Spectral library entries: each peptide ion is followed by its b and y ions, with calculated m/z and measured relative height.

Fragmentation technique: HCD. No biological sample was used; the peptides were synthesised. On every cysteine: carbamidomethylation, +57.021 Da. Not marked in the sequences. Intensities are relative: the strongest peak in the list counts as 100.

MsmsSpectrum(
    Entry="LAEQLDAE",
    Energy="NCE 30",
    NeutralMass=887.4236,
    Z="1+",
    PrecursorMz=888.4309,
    mz=np.array([148.060,185.128,219.098,314.171,442.230,447.209,555.314,670.341,741.378]),
    intensity=np.array([17,71,23,52,100,15,34,35,21]),
    ion=["y1","b2","y2","b3","b4","y4","b5","b6","b7"]
)

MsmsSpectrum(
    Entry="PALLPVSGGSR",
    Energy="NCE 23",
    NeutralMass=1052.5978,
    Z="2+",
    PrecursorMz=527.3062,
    mz=np.array([169.097,282.181,330.177,376.194,386.719,395.265,463.226,562.294,591.386,659.347,772.431,885.515,956.552]),
    intensity=np.array([12,35,2,2,2,43,2,2,1,100,15,15,4]),
    ion=["b2","b3","y7 2+","y4","y8 2+","b4","y5","y6","b6","y7","y8","y9","y10"]
)

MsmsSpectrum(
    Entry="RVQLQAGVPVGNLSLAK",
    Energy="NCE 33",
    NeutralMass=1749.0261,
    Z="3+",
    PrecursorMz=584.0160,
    mz=np.array([147.113,218.150,249.163,313.193,331.234,348.711,377.222,384.235,418.266,449.771,497.319,531.350,625.378,645.393,696.415,702.414,753.437,801.483,802.468,852.505,898.536,1054.625]),
    intensity=np.array([3,3,2,17,3,18,9,10,8,49,10,3,22,3,6,47,100,20,8,50,83,2]),
    ion=["y1","y2","b4 2+","b5 2+","y3","b6 2+","b7 2+","b3","y4","y9 2+","b4","y5","b5","y6","b6","y7","b7","y8","b16 2+","b8","y9","y11"]
)

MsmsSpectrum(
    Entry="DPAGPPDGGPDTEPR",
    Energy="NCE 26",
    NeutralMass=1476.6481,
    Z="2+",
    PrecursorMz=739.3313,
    mz=np.array([213.087,272.172,284.124,341.146,401.214,438.198,502.262,520.736,569.262,597.773,633.291,650.278,681.818,707.299,714.342,764.321,771.363,828.385,943.412,976.401,1040.464,1137.517,1194.539,1206.491,1265.576]),
    intensity=np.array([6,13,11,16,2,6,6,2,100,30,5,3,9,2,3,2,4,10,4,3,19,21,15,3,4]),
    ion=["b2","y2","b3","b4","y3","b5","y4","y10 2+","y11 2+","y12 2+","y13 2+","b7","y14 2+","b8","y6","b9","y7","y8","y9","b11","y10","y11","y12","b13","y13"]
)

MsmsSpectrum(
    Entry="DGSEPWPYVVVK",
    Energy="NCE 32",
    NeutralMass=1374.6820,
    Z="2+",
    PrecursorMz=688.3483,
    mz=np.array([147.113,173.056,246.181,260.088,345.250,352.721,389.130,444.318,445.760,486.183,494.287,607.381,672.262,704.434,890.513,987.566,1116.609]),
    intensity=np.array([9,14,8,26,12,3,5,6,2,2,25,3,2,100,16,73,2]),
    ion=["y1","b2","y2","b3","y3","y6 2+","b4","y4","y7 2+","b5","y8 2+","y5","b6","y6","y7","y8","y9"]
)

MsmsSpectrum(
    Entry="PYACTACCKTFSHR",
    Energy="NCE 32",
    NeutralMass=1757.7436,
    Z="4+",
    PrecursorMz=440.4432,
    mz=np.array([175.119,200.109,261.123,312.178,332.160,365.832,388.214,399.210,468.229,476.537,492.191,546.278,548.245,583.763,593.239,634.287,647.326,664.276,714.302,749.821,775.421,935.452,1095.482,1166.519]),
    intensity=np.array([65,4,48,26,50,7,7,67,41,4,27,72,87,36,18,25,100,5,16,10,40,19,5,9]),
    ion=["y1","y3 2+","b2","y2","b3","y8 3+","y6 2+","y3","y7 2+","y11 3+","b4","y4","y8 2+","y9 2+","b5","y10 2+","y5","b6","y11 2+","y12 2+","y6","y7","y8","y9"]
)

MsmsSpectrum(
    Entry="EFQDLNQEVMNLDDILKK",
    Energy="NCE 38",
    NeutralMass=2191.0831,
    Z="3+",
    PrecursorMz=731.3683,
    mz=np.array([147.113,275.208,277.118,388.292,501.376,520.204,545.302,616.403,633.288,731.430,780.409,844.514,958.557,1089.597,1188.666,1317.708]),
    intensity=np.array([53,72,8,54,48,17,6,39,12,96,5,44,87,100,51,22]),
    ion=["y1","y2","b2","y3","y4","b4","y9 2+","y5","b5","y6","y13 2+","y7","y8","y9","y10","y11"]
)